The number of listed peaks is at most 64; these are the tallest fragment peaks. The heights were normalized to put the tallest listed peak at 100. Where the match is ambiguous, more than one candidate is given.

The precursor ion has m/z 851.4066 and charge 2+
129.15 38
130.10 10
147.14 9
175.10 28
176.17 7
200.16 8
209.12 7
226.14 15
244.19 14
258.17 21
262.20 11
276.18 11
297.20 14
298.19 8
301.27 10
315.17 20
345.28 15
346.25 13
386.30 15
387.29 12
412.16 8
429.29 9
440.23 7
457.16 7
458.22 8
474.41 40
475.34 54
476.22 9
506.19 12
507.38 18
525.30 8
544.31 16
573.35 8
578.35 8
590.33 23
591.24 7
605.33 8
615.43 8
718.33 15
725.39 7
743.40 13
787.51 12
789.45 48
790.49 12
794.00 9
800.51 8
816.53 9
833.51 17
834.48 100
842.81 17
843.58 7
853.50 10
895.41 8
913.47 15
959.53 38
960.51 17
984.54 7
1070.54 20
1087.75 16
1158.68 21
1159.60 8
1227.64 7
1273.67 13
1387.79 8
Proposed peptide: DKANDAQGIAQDAQEK (confidence 99%)
Modified residues: none; Formula: C68H112N22O29; Explained intensity: 58%; Cleavages seen: 14 of 15
Ion assignments: 129.15 = y1-H2O, 147.14 = y1, 226.14 = b2-H2O, 244.19 = b2, 258.17 = y2-H2O, 276.18 = y2, 297.20 = b3-H2O, 315.17 = b3, 386.30 = y3-H2O, 412.16 = b4-NH3, 429.29 = b4, 458.22 = y4-NH3, 475.34 = y4, 476.22 = y4+i, 544.31 = b5, 573.35 = y5-NH3, 590.33 = y5, 591.24 = y5+i, 605.33 = b12-H2O²⁺, 615.43 = b6, 718.33 = y6, 725.39 = b7-H2O, 743.40 = b7, 789.45 = y7, 790.49 = y7+i, 794.00 = y15²⁺, 800.51 = b8, 895.41 = b9-H2O, 913.47 = b9, 959.53 = y9, 960.51 = y9+i, 984.54 = b10, 1070.54 = y10-NH3, 1158.68 = y11, 1159.60 = y11+i, 1227.64 = b12, 1273.67 = y12, 1387.79 = y13

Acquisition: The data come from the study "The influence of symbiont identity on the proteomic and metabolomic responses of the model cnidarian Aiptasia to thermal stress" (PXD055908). Sampled organism(s): Exaiptasia diaphana. Recorded for this sample: material: host tissue fraction (symbionts removed). Proteins were proteolysed with trypsin. Instrument and fragmentation method: Orbitrap Fusion Lumos, HCD. Fragment tolerance: 0.5 m/z.